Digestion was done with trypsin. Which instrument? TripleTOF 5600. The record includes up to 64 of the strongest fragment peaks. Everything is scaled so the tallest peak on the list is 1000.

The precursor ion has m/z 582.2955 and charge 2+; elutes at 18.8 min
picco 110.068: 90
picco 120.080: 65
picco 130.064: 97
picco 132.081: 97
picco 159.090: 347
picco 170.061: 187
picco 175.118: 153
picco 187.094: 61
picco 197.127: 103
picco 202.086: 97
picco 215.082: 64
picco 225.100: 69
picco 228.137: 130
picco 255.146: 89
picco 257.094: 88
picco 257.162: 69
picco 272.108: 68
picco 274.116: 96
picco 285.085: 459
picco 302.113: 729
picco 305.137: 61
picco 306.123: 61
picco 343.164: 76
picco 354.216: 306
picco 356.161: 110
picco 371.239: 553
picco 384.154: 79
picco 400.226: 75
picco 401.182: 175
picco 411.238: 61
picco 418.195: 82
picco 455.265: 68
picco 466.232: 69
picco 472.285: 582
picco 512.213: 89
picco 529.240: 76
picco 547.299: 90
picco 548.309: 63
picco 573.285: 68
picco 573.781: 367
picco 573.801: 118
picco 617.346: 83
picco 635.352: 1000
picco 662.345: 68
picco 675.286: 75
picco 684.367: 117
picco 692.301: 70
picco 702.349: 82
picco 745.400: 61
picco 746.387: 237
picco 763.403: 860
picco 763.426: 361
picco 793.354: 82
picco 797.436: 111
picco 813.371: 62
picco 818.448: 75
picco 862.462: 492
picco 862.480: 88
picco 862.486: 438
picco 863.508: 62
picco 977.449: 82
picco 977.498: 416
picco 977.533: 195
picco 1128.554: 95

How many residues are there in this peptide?
The peptide has 9 residues.

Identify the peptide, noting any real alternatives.
WDVQYTPVR (secure, 99%)

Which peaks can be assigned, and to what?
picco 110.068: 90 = unassigned
picco 120.080: 65 = unassigned
picco 130.064: 97 = unassigned
picco 132.081: 97 = unassigned
picco 159.090: 347 = imm W
picco 170.061: 187 = unassigned
picco 175.118: 153 = y1
picco 187.094: 61 = unassigned
picco 197.127: 103 = PV internal
picco 202.086: 97 = unassigned
picco 215.082: 64 = unassigned
picco 225.100: 69 = unassigned
picco 228.137: 130 = y4-NH3(2+)
picco 255.146: 89 = unassigned
picco 257.094: 88 = unassigned
picco 257.162: 69 = y2-NH3
picco 272.108: 68 = unassigned
picco 274.116: 96 = a2
picco 285.085: 459 = unassigned
picco 302.113: 729 = b2
picco 305.137: 61 = unassigned
picco 306.123: 61 = unassigned
picco 343.164: 76 = unassigned
picco 354.216: 306 = y3-NH3
picco 356.161: 110 = unassigned
picco 371.239: 553 = y3
picco 384.154: 79 = unassigned
picco 400.226: 75 = unassigned
picco 401.182: 175 = b3
picco 411.238: 61 = unassigned
picco 418.195: 82 = unassigned
picco 455.265: 68 = y4-NH3
picco 466.232: 69 = unassigned
picco 472.285: 582 = y4
picco 512.213: 89 = b4-NH3
picco 529.240: 76 = b4
picco 547.299: 90 = unassigned
picco 548.309: 63 = unassigned
picco 573.285: 68 = p-H2O(2+)
picco 573.781: 367 = p-NH3(2+)
picco 573.801: 118 = unassigned
picco 617.346: 83 = y5-H2O
picco 635.352: 1000 = y5
picco 662.345: 68 = unassigned
picco 675.286: 75 = b5-NH3
picco 684.367: 117 = unassigned
picco 692.301: 70 = b5
picco 702.349: 82 = unassigned
picco 745.400: 61 = y6-H2O
picco 746.387: 237 = y6-NH3
picco 763.403: 860 = y6
picco 763.426: 361 = unassigned
picco 793.354: 82 = b6
picco 797.436: 111 = unassigned
picco 813.371: 62 = unassigned
picco 818.448: 75 = unassigned
picco 862.462: 492 = unassigned
picco 862.480: 88 = y7
picco 862.486: 438 = unassigned
picco 863.508: 62 = unassigned
picco 977.449: 82 = unassigned
picco 977.498: 416 = y8
picco 977.533: 195 = unassigned
picco 1128.554: 95 = unassigned